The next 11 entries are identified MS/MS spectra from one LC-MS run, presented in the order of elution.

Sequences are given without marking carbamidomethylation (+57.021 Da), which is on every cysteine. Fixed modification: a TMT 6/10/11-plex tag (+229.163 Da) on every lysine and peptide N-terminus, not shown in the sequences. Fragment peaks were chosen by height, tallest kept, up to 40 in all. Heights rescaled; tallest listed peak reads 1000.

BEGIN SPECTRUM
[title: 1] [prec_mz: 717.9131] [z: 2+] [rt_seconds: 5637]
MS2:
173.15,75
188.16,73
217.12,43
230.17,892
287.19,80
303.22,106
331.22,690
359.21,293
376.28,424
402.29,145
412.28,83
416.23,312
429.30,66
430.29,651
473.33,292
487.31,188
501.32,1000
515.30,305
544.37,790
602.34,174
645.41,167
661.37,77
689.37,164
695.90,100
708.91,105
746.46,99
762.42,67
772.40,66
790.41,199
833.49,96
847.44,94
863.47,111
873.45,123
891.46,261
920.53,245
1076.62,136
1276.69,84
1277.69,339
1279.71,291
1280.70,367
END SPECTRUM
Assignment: EGVSSTTPAK
Confidence: 0.99
Explained intensity: 68%
From protein: Splicing factor, arginine/serine-rich 19 (SCAF1, Q9H7N4)
Precursor neutral mass: 1433.812 Da
Marked peaks: 230.17 is tag ion; 544.37 is y3; 331.22 is a1; 430.29 is y2-17; 376.28 is y1; 416.23 is b2; 515.30 is b3; 359.21 is b1; 891.46 is b7; 920.53 is y7; 790.41 is b6; 487.31 is a3; 602.34 is b4; 645.41 is y4; 689.37 is b5; 1076.62 is y9; 873.45 is b7-18; 863.47 is a7; 708.91 is precursor-18^2+; 746.46 is y5; 833.49 is y6; 661.37 is a5; 762.42 is a6; 429.30 is y2-18; 772.40 is b6-18

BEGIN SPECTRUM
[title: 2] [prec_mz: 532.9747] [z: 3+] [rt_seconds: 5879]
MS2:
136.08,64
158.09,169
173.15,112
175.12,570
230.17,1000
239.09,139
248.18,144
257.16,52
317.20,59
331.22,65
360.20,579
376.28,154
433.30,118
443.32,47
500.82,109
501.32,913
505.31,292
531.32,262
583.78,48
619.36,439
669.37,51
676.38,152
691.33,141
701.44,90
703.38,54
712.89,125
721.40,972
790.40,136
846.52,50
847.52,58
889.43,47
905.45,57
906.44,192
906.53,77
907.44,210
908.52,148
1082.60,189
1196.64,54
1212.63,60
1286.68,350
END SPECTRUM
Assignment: TYSAKLDNAR
Confidence: 0.99
Explained intensity: 39%
From protein: Prelamin-A/C (LMNA, P02545)
Precursor neutral mass: 1595.902 Da
Marked peaks: 230.17 is tag ion; 360.20 is y3; 175.12 is y1; 619.36 is b7^2+; 505.31 is b5^2+; 158.09 is y1-17; 676.38 is b8^2+; 331.22 is b1; 136.08 is Imm-Y

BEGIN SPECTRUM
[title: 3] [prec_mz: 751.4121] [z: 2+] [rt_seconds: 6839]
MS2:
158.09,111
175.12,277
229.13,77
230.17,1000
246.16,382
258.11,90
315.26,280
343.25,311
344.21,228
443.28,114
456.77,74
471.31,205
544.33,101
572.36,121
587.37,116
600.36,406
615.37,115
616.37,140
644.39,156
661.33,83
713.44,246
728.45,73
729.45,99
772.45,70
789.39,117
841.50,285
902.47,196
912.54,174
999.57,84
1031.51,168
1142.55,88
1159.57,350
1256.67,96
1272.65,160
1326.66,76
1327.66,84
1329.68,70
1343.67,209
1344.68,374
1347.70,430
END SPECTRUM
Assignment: IQELQASQEAR
Confidence: 0.99
Explained intensity: 66%
From protein: Mitotic spindle assembly checkpoint protein MAD1 (MAD1L1, Q9Y6D9)
Precursor neutral mass: 1500.810 Da
Marked peaks: 230.17 is tag ion; 600.36 is b3; 246.16 is y2; 1159.57 is y10; 343.25 is b1; 841.50 is b5; 315.26 is a1; 175.12 is y1; 713.44 is b4; 471.31 is b2; 902.47 is y8; 912.54 is b6; 1031.51 is y9; 572.36 is a3; 789.39 is y7; 158.09 is y1-17; 1256.67 is b9; 258.11 is internal-QE; 1142.55 is y10-17; 999.57 is b7; 661.33 is y6; 229.13 is y2-17
Further peaks fit a co-eluting peptide: NVTAIQGPGGK (2+, m/z 750.45): 443.28 is b2; 544.33 is b3; 587.37 is y4; 615.37 is b4; 644.39 is y5; 728.45 is b5; 772.45 is y6

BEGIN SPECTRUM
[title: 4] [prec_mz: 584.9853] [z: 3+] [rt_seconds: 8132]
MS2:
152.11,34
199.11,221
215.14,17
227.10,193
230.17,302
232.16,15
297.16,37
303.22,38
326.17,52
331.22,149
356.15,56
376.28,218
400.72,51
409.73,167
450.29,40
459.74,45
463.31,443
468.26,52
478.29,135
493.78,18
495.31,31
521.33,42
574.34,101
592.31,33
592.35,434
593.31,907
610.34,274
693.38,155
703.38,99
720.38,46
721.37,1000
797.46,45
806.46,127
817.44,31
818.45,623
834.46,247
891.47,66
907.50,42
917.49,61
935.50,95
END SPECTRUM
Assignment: TFDQLTPEESK
Confidence: 0.99
Explained intensity: 88%
From protein: Calumenin (CALU, O43852)
Precursor neutral mass: 1751.934 Da
Marked peaks: 721.37 is b4; 593.31 is b3; 818.45 is y5; 463.31 is y2; 592.35 is y3; 230.17 is tag ion; 834.46 is b5; 199.11 is internal-TP; 376.28 is y1; 227.10 is internal-PE; 409.73 is y5^2+; 693.38 is a4; 331.22 is b1; 478.29 is b2; 806.46 is a5; 574.34 is y3-18; 703.38 is y4-18; 935.50 is b6; 917.49 is b6-18; 356.15 is internal-PEE; 400.72 is y5-18^2+; 907.50 is a6; 450.29 is a2; 303.22 is a1; 215.14 is internal-LT; 232.16 is y2^2+

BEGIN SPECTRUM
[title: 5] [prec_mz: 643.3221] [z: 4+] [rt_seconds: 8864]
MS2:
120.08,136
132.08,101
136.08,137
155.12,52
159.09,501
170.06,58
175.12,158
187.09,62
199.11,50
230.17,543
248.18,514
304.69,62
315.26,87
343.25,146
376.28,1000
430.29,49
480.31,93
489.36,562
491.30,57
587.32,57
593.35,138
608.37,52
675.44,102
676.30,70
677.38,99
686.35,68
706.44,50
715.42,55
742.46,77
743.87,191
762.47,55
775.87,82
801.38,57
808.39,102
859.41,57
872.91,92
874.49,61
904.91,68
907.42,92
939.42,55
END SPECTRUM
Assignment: LHQFFRDM[Oxidation]DDEESWIK
Confidence: 0.99
Explained intensity: 61%
From protein: Spectrin alpha chain, non-erythrocytic 1 (SPTAN1, Q13813)
Precursor neutral mass: 2569.259 Da
Marked peaks: 376.28 is y1; 489.36 is y2; 230.17 is tag ion; 159.09 is Imm-W; 343.25 is b1; 120.08 is Imm-F; 675.44 is y3; 480.31 is b2; 315.26 is a1; 775.87 is b10^2+; 904.91 is b12^2+; 304.69 is b3^2+; 874.49 is y5-17; 587.32 is b7^2+; 762.47 is y4; 939.42 is b13-18^2+; 608.37 is b3

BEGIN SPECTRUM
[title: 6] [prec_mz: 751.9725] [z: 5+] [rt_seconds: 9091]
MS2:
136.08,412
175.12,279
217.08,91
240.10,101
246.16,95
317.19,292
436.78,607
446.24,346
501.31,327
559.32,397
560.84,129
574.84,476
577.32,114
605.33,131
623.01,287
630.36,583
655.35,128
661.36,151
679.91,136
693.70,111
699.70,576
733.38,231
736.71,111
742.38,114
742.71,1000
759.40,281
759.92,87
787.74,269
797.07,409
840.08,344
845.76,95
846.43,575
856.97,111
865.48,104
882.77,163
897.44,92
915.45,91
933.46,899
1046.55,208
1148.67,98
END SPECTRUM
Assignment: AKVDEFPLCGHM[Oxidation]VSDEYEQLSSEALEAAR
Confidence: 0.99
Explained intensity: 59%
From protein: Large ribosomal subunit protein uL16 (RPL10, P27635)
Precursor neutral mass: 3754.826 Da
Marked peaks: 933.46 is y9; 436.78 is b4^2+; 630.36 is y6; 846.43 is y8; 574.84 is b6^2+; 136.08 is Imm-Y; 559.32 is y5; 446.24 is y4; 501.31 is b5^2+; 317.19 is y3; 759.40 is y7; 175.12 is y1; 1046.55 is y10; 679.91 is b8^2+; 742.38 is y7-17; 856.97 is b11^2+; 1148.67 is b6; 246.16 is y2; 915.45 is y9-18; 217.08 is internal-SE; 759.92 is b9^2+

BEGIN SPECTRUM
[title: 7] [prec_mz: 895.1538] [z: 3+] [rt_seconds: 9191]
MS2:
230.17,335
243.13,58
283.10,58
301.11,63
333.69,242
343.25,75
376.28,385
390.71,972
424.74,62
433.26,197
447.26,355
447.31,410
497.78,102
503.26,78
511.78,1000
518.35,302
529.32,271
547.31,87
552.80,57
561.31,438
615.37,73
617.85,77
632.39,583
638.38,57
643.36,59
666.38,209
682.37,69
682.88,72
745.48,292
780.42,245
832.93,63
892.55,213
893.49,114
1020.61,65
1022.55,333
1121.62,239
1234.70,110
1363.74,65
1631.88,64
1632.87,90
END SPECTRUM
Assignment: LGEHNIEVLEGNEQFINAAK
Confidence: 0.99
Explained intensity: 90%
Precursor neutral mass: 2682.440 Da
Marked peaks: 511.78 is b7^2+; 390.71 is b5^2+; 632.39 is y4; 561.31 is b8^2+; 447.31 is y2; 376.28 is y1; 447.26 is b6^2+; 230.17 is tag ion; 1022.55 is b7; 518.35 is y3; 745.48 is y5; 529.32 is b3; 780.42 is b5; 333.69 is b4^2+; 1121.62 is b8; 892.55 is y6; 666.38 is b4; 1234.70 is b9; 503.26 is b7-17^2+; 617.85 is b9^2+; 343.25 is b1; 615.37 is y4-17; 682.88 is b10^2+ 13C; 682.37 is b10^2+; 1363.74 is b10; 1020.61 is y7; 301.11 is internal-EGN; 283.10 is internal-EGN-18; 243.13 is internal-IE; 638.38 is a4; 552.80 is b8-17^2+

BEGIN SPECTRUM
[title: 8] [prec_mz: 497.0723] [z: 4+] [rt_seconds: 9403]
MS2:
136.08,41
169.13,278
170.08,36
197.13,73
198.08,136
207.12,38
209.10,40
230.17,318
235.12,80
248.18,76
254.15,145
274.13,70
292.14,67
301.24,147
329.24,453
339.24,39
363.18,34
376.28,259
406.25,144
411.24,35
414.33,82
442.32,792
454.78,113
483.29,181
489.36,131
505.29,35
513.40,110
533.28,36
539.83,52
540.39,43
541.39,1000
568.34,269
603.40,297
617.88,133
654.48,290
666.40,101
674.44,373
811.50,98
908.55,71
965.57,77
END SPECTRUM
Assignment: VIVIPVGIGPHANLK
Confidence: 0.99
Explained intensity: 92%
From protein: von Willebrand factor (VWF, P04275)
Precursor neutral mass: 1984.260 Da
Marked peaks: 541.39 is b3; 442.32 is b2; 329.24 is b1; 674.44 is y4; 230.17 is tag ion; 603.40 is y3; 654.48 is b4; 169.13 is internal-PV-28; 568.34 is y9^2+; 376.28 is y1; 483.29 is y7^2+; 301.24 is a1; 254.15 is internal-PVG; 406.25 is y5^2+; 617.88 is y10^2+; 489.36 is y2; 454.78 is y6^2+; 513.40 is a3; 666.40 is y11^2+; 811.50 is y5; 414.33 is a2; 235.12 is internal-PH; 965.57 is y7; 197.13 is internal-PV; 908.55 is y6; 292.14 is internal-GPH; 539.83 is y8^2+; 209.10 is internal-HA; 207.12 is internal-PH-28; 533.28 is internal-PHANL; 363.18 is internal-GPHA

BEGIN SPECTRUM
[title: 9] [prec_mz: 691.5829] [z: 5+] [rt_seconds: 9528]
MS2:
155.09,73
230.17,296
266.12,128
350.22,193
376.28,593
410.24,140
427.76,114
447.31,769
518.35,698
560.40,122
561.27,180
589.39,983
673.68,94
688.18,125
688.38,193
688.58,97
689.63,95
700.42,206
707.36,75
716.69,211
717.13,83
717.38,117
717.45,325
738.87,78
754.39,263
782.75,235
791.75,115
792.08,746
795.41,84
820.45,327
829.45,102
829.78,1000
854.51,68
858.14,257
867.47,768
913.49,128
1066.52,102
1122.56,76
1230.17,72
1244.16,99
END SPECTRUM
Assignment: DSEITSTRDELLSARDEILLLHQAAAK
Confidence: 0.99
Explained intensity: 79%
From protein: Sarcolemmal membrane-associated protein (SLMAP, Q14BN4)
Precursor neutral mass: 3452.878 Da
Marked peaks: 829.78 is b20^3+; 589.39 is y4; 447.31 is y2; 867.47 is b21^3+; 792.08 is b19^3+; 518.35 is y3; 376.28 is y1; 717.45 is y5; 230.17 is tag ion; 754.39 is b18^3+; 716.69 is b17^3+; 700.42 is y5-17; 688.38 is precursor-17^5+ 13C; 561.27 is b3; 266.12 is internal-HQ; 688.18 is precursor-17^5+; 427.76 is y6^2+; 1244.16 is b20^2+; 688.58 is precursor-17^5+ 13C2; 673.68 is b16^3+; 795.41 is b12^2+; 738.87 is b11^2+; 1122.56 is b18-17^2+; 854.51 is y6

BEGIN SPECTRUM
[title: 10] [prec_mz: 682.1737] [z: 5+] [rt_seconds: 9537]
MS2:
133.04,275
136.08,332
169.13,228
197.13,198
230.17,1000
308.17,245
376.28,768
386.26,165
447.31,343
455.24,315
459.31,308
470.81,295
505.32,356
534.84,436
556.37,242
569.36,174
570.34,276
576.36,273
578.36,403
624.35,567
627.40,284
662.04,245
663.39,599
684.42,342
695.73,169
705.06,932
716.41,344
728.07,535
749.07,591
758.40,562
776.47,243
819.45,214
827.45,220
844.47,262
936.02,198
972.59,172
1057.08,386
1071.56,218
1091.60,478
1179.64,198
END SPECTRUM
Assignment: RVTQILQSPAFREDLECLIQEQM[Oxidation]K
Confidence: 0.90
Explained intensity: 50%
From protein: Gamma-adducin (ADD3, Q9UEY8)
Precursor neutral mass: 3405.832 Da
Marked peaks: 230.17 is tag ion; 705.06 is b16^3+; 376.28 is y1; 624.35 is b14^3+; 758.40 is b17^3+; 534.84 is b7^2+; 578.36 is b8^2+; 1057.08 is b16^2+; 716.41 is y4-64; 459.31 is y2-64; 470.81 is b6^2+; 133.04 is Imm-C(cam); 844.47 is y5-64; 662.04 is b15^3+; 936.02 is b14^2+; 569.36 is b3-17

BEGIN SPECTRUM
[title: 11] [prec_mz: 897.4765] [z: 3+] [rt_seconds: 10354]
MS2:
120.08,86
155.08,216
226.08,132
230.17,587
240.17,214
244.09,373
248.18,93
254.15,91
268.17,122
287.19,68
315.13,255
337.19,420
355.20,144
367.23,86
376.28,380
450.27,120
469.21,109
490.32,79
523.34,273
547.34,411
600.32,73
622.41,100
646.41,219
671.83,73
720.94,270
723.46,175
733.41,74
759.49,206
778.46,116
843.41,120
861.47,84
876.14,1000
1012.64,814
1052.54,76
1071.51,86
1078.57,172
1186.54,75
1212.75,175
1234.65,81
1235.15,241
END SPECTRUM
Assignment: GM[Oxidation]TENEVEDRLTSFITVFK
Confidence: 0.90
Explained intensity: 42%
From protein: Cullin-2 (CUL2, Q13617)
Precursor neutral mass: 2689.408 Da
Marked peaks: 876.14 is precursor-64^3+; 230.17 is tag ion; 376.28 is y1; 523.34 is y2; 720.94 is y10^2+; 723.46 is y4; 1078.57 is y16^2+; 843.41 is b6-64; 778.46 is y11^2+; 622.41 is y3; 120.08 is Imm-F; 1071.51 is b8-64; 1186.54 is b9-64; 600.32 is b4-64; 287.19 is b1

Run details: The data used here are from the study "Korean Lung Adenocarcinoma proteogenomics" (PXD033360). Species of origin: Homo sapiens. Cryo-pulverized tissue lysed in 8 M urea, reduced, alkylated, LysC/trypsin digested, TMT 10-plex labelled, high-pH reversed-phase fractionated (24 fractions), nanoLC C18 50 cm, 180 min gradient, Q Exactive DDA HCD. Sample details: material: lung tissue; clinical group: never-smoker lung adenocarcinoma without EGFR or ALK alteration; extract: tryptic peptides, high-pH reversed-phase fraction, global proteome; fraction: 8. Digestion enzyme: trypsin. Fragmentation by HCD; spectra measured on Q Exactive.